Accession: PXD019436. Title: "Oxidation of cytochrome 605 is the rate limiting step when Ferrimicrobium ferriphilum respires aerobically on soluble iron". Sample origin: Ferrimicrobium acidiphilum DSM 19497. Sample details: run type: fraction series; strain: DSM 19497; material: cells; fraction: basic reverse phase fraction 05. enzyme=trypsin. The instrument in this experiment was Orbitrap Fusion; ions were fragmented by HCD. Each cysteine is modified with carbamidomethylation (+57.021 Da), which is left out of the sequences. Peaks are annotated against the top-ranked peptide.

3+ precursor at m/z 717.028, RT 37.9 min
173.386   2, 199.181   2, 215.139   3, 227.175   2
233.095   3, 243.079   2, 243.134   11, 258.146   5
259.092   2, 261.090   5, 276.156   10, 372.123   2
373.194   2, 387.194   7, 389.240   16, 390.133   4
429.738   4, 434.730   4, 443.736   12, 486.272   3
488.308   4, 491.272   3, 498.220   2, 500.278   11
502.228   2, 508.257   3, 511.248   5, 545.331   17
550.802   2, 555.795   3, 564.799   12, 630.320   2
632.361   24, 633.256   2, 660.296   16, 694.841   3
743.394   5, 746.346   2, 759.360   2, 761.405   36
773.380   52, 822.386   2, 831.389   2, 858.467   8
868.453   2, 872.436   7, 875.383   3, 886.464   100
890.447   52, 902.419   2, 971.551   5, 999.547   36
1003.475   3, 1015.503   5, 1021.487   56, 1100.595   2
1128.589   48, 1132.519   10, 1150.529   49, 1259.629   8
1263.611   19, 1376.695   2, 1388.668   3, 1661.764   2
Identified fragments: 199.181 (internal-LL-CO); 215.139 (internal-LE-CO); 227.175 (internal-LL); 233.095 (internal-EM-CO); 243.079 (internal-EM-H2O); 243.134 (internal-LE); 258.146 (y2-H2O); 259.092 (internal-EE); 261.090 (internal-EM); 276.156 (y2); 372.123 (internal-EME-H2O); 389.240 (y3); 390.133 (internal-EME); 434.730 (b8-H2O²⁺); 443.736 (b8²⁺); 488.308 (y4); 491.272 (b9-H2O²⁺); 500.278 (b9²⁺); 511.248 (y9²⁺); 545.331 (y5); 555.795 (b10-H2O²⁺); 564.799 (b10²⁺); 630.320 (b11²⁺); 632.361 (y6); 660.296 (b6); 694.841 (b12²⁺); 743.394 (y7-H2O); 759.360 (b13²⁺); 761.405 (y7); 773.380 (b7); 822.386 (b15-H2O²⁺); 831.389 (b15²⁺); 858.467 (a8); 868.453 (b8-H2O); 872.436 (y8-H2O); 886.464 (b8); 890.447 (y8); 971.551 (a9); 999.547 (b9); 1003.475 (y9-H2O); 1015.503 (y18-H2O²⁺); 1021.487 (y9); 1100.595 (a10); 1128.589 (b10); 1132.519 (y10-H2O); 1150.529 (y10); 1259.629 (b11); 1263.611 (y11); 1376.695 (y12); 1388.668 (b12); 1661.764 (b15)
Top candidate: TREGTDLLLEMEESGVIEK (0.99)
Calculated monoisotopic mass: 2148.0620 Da
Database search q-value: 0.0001
From protein: ATP synthase subunit beta (atpD1, A0A0D8FYN2)
Position in protein: 203-221
Neutral mass: 2148.062 Da